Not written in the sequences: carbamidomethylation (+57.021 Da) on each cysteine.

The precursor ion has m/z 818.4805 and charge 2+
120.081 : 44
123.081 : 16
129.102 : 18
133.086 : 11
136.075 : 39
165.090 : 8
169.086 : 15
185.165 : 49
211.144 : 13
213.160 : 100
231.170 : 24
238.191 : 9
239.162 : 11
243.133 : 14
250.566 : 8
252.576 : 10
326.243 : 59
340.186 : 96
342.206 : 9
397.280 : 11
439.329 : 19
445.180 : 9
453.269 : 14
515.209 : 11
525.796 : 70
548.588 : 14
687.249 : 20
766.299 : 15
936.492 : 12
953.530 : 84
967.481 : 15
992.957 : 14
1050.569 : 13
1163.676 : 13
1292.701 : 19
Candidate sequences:
- LVLIANDVDPLELVL, probability 99%
Modified residues: none
Molecular formula: C76H130N16O23
Precursor error: -1.8 ppm
Intensity explained: 60%
Backbone bonds with an ion: 8 of 14
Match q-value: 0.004
Source protein: 60S ribosomal protein L7a (GL50803_0017244, A8BLL7)
Location: 131-145
Observed mass: 1634.946 Da
Cleavage: one end was not made by the enzyme
Stretches of unproven order: L1-V2, A5-D9, V14-L15
Matched peaks:
a2	185.165
int(PL)	211.144
b2	213.160
y2	231.170
int(LE)	243.133
b3	326.243
int(PLE)	340.186
int(VLIA)	397.280
b4	439.329
int(PLEL)	453.269
b9-NH3	936.492
b9	953.530
b10	1050.569
b11	1163.676
b12	1292.701

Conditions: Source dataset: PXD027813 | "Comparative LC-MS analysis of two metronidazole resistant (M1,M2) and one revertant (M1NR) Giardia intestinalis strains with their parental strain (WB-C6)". The sample was obtained from Giardia lamblia ATCC 50803. Conditions of this sample: material: trophozoite cells; medium: TYI-S-33; strain: WB-C6; genotype: parental, metronidazole sensitive. Protease for the digest: trypsin. Spectra were recorded on Q Exactive Plus using HCD fragmentation.